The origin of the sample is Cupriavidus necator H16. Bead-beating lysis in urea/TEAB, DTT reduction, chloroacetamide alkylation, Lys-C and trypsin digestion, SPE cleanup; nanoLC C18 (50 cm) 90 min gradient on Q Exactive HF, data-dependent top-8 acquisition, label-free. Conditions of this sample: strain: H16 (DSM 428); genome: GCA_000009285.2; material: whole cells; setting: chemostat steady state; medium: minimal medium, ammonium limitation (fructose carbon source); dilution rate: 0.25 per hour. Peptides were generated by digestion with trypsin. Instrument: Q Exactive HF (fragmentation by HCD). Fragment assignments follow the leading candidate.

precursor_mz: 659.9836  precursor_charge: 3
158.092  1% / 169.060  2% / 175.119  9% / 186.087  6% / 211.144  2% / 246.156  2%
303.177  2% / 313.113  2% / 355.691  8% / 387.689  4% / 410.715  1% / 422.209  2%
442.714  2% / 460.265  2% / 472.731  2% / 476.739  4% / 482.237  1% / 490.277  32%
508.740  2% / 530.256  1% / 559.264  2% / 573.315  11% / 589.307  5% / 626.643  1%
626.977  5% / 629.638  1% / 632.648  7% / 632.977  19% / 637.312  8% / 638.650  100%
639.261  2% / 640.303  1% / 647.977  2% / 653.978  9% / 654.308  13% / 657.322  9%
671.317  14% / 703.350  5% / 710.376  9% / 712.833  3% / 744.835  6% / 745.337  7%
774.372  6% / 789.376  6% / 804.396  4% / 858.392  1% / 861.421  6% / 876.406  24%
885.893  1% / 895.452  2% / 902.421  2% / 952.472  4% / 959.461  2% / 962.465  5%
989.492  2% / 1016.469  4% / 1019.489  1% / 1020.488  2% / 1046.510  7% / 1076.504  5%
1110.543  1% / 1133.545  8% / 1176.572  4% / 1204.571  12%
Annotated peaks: {"175.119": "y(1) +R", "246.156": "y(2) +A", "490.277": "y(4) +PF", "637.312": "y(5) +M[Oxidation]", "774.372": "y(6) +H", "387.689": "y(6)^2+", "902.421": "y(7) +Q", "1016.469": "y(9) +GG", "508.740": "y(9)^2+", "559.264": "y(10)^2+ +T", "460.265": "b(4)", "589.307": "b(5) +E", "703.350": "b(7) +GG", "804.396": "b(8) +T", "861.421": "b(9) +G", "962.465": "b(10) +T", "1019.489": "b(11) +G", "1076.504": "b(12) +G", "1204.571": "b(13) +Q", "671.317": "b(14)^2+ +H", "744.835": "b(15)^2+ +M[Oxidation]", "158.092": "y(1)-17", "573.315": "y(5)-64", "710.376": "y(6)-64", "355.691": "y(6)-64^2+", "895.452": "y(8)-64", "952.472": "y(9)-64", "476.739": "y(9)-64^2+", "1110.543": "y(11)-64", "422.209": "b(9)-18^2+", "472.731": "b(10)-18^2+", "1176.572": "a(13)", "638.650": "p-64^3+", "653.978": "p-18^3+", "654.308": "p-17^3+", "745.337": "b(15)^2+ 13C", "1020.488": "b(11) 13C"}
Proposed peptides:
1. RFGVEGGTGTGGQHM[Oxidation]PFAR: 0.99
PTMs: oxidation on M15 | Formula: C84H128N28O26S | Theoretical neutral mass: 1976.9275 Da | Error: +0.7 ppm | Share of listed intensity explained: 72% | Cleavages seen: 13 of 18 | From protein: Endoribonuclease (H16_B1208, Q0K1X6) | Residues: 5-23 | Measured neutral mass: 1976.929 Da | Order not fixed by the main ion series: R1-V4, P16-F17